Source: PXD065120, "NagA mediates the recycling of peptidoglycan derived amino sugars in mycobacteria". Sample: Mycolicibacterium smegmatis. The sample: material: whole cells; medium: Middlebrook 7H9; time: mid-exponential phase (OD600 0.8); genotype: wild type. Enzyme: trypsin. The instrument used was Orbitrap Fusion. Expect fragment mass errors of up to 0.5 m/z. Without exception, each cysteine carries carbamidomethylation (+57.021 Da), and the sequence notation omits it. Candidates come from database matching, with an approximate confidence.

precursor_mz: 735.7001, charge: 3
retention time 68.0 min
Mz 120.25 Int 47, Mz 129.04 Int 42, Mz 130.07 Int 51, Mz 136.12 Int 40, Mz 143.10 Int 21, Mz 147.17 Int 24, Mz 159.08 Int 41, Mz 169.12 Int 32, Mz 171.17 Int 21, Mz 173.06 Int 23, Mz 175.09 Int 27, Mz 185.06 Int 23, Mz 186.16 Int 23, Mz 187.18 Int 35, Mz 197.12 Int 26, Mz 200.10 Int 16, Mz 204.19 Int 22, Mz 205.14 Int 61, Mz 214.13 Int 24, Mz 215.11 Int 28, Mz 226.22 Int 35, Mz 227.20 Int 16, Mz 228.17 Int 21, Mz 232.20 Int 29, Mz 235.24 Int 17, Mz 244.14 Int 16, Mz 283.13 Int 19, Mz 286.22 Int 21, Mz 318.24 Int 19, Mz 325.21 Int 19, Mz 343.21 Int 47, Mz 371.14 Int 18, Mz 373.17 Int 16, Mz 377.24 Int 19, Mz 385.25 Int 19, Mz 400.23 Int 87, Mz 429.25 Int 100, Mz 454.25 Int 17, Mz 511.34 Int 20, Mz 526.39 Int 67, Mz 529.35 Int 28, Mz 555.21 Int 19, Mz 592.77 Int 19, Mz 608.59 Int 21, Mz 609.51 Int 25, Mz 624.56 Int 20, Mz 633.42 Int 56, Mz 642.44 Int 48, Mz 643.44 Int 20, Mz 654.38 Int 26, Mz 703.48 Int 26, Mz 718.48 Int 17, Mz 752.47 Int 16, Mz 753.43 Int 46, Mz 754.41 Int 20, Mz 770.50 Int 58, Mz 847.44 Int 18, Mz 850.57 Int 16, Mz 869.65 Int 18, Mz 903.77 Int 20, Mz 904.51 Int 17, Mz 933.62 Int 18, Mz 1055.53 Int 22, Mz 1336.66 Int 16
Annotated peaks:
147.17 → y1
343.21 → y3
400.23 → y4
529.35 → y5
642.44 → y6
770.50 → y7
869.65 → y8
1055.53 → y10
205.14 → b2
526.39 → b9 2+
633.42 → b11 2+
1336.66 → b12
718.48 → b13 2+
903.77 → b16 2+
228.17 → y2-H2O
325.21 → y3-H2O
511.34 → y5-H2O
752.47 → y7-H2O
753.43 → y7-NH3
373.17 → b4-H2O
120.25 → F immonium
643.44 → y6 M+1
754.41 → y7-NH3 M+1
Shortlist:
1. FGADLRM(+15.99)EDVDAVQLEGPVK (firm)
Precursor mass error: +0.1 ppm | Protein match: Thioredoxin reductase (trxB, I7FW12) | Residues: 77-96